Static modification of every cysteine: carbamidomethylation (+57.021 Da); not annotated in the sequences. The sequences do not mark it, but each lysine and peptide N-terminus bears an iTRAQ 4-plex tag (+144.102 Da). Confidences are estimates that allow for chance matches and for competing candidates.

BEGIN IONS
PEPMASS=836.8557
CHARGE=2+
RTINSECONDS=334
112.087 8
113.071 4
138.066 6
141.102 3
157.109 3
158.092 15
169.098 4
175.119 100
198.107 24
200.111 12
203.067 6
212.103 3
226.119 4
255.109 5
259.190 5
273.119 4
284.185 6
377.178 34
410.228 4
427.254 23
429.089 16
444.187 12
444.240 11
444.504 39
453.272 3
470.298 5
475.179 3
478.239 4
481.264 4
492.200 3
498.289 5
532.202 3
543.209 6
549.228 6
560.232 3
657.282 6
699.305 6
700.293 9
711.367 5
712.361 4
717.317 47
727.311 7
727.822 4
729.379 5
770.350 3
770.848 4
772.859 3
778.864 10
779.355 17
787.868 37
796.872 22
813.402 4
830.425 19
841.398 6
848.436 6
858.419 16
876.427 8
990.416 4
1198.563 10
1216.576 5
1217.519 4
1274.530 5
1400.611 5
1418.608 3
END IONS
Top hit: RGS(ph)ASGSEPAGDSDR - medium, 80% or RGSAS(ph)GSEPAGDSDR - very low, 15%
Positional isomers that this scan does not fully resolve.
Source protein: Biotin--protein ligase (HLCS, P50747)
Location: 77-91
Ions assigned under the best match: y1 at 175.119 | y7 at 717.317 | precursor-H3PO4^2+ at 787.868 | y3 at 377.178 | b3-H3PO4 at 427.254 | b8-H3PO4 at 858.419 | y1-NH3 at 158.092 | b12-H3PO4 at 1198.563 | y7-NH3 at 700.293 | imm(R-NH3) at 112.087 | y7-H2O at 699.305 | internal PAGDSD at 543.209 | y5 at 549.228 | internal DS at 203.067 | b4-H3PO4 at 498.289 | y14-H3PO4 at 1274.530 | b7-H3PO4 at 729.379 | b14-H3PO4 at 1400.611 | internal PA at 169.098 | y10 at 990.416 | b9-H3PO4^2+ at 478.239 | y2-NH3 at 273.119 | internal PAG at 226.119 | y5-NH3 at 532.202 | y4-NH3 at 475.179 | y1-H2O at 157.109 | y4 at 492.200 | internal PA-CO at 141.102

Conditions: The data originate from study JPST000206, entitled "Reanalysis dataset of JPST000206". The sample was prepared from Homo sapiens. Quantitative phosphoproteomics comparing a metastatic clone of the colorectal cancer cell line HCT116 with its non-metastatic parent clone. Sample conditions: strain: HCT116; material: cells; extract: IMAC phosphopeptide enrichment; itraq mix: metastatic clone (116, 117) and non-metastatic parent clone (114, 115). Digested with trypsin. Spectrometer: LTQ Orbitrap Velos.